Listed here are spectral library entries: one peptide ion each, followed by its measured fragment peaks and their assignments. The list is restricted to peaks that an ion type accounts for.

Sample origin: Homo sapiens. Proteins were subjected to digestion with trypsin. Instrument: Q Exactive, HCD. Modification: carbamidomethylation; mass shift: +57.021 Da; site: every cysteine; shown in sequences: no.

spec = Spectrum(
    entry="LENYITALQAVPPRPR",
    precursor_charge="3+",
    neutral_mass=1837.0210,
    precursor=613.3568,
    data={136.077: (286, "imm Y"), 175.121: (219, "y1"), 215.142: (465, "a2"), 243.138: (349, "b2"), 272.174: (100, "y2"), 311.696: (87, "y5²⁺"), 357.183: (231, "b3"), 517.315: (114, "y9²⁺"), 552.841: (120, "y10²⁺"), 603.367: (794, "y11²⁺"), 605.353: (211, "y5-NH3"), 622.388: (271, "y5"), 659.909: (558, "y12²⁺"), 741.446: (294, "y13²⁺"), 789.939: (84, "y14-NH3²⁺"), 798.463: (999, "y14²⁺"), 854.461: (137, "y15-NH3²⁺"), 862.986: (188, "y15²⁺")}
)
Reliability: very high, 99%

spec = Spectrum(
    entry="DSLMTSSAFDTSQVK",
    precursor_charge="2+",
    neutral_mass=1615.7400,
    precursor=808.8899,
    data={120.082: (173, "imm F"), 129.104: (171, "y1-H2O"), 130.088: (91, "y1-NH3"), 147.115: (225, "y1"), 185.058: (53, "b2-H2O"), 201.127: (79, "internal-SL"), 203.069: (196, "b2"), 216.101: (68, "internal-SQ"), 228.136: (51, "internal-QV"), 233.099: (141, "internal-MT"), 245.133: (69, "internal-LM"), 246.184: (77, "y2"), 288.157: (101, "a3"), 298.142: (891, "b3-H2O"), 316.153: (644, "b3"), 374.245: (58, "y3"), 447.196: (76, "b4"), 461.280: (162, "y4"), 530.238: (85, "b5-H2O"), 548.255: (122, "b5"), 562.334: (252, "y5"), 642.311: (62, "y12-H2O²⁺"), 677.348: (215, "y6"), 699.350: (56, "y13-NH3²⁺"), 824.423: (394, "y7"), 895.457: (260, "y8"), 982.495: (437, "y9"), 1051.502: (59, "y10-H2O"), 1069.532: (681, "y10"), 1170.581: (999, "y11"), 1283.616: (83, "y12-H2O"), 1301.610: (298, "y12")}
)
Reliability: very high, 99%